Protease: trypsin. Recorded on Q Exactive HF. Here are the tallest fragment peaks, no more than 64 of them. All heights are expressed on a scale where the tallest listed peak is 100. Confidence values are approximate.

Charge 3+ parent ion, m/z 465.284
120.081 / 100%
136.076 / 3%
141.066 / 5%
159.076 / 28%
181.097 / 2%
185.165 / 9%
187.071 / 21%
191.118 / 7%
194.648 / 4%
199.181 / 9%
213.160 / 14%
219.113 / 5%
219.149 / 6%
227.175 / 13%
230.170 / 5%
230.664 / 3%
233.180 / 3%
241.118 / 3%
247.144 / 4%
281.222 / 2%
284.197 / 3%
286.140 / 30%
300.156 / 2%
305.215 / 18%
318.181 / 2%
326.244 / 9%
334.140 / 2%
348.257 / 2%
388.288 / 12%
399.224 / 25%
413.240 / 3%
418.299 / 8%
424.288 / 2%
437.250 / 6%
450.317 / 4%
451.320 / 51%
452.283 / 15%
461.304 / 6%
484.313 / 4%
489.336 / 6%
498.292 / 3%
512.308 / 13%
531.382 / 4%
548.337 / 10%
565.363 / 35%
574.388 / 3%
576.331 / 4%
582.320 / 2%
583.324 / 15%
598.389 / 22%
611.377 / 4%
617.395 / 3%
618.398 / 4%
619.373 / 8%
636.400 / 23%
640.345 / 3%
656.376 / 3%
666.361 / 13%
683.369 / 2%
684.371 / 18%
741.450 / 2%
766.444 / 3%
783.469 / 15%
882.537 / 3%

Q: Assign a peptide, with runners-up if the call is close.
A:
* DAVLLVFANK[TMTpro] (prob. 0.99)

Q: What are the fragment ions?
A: 120.081: imm. F, 451.320: y1, 565.363: y2, 286.140: b3, 159.076: a2, 399.224: b4, 636.400: y3, 187.071: b2, 305.215: tag ion, 783.469: y4, 213.160: internal VL, 512.308: b5, 227.175: internal LL, 548.337: y2-NH3, 185.165: internal VL-CO, 199.181: internal LL-CO, 326.244: internal VLL, 619.373: y3-NH3, 191.118: internal FA-CO, 219.149: internal VF-CO, 219.113: internal FA, 247.144: internal VF, 484.313: a5, 611.377: b6, 766.444: y4-NH3, 284.197: internal AVL, 882.537: y5, 318.181: internal VFA

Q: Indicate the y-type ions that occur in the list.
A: y1, y2, y3, y4 and y5.

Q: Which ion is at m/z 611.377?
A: mz=611.377; ion=b6; description=the first 6 residues (DAVLLV), charge 1+

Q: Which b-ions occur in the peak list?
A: b2, b3, b4, b5 and b6.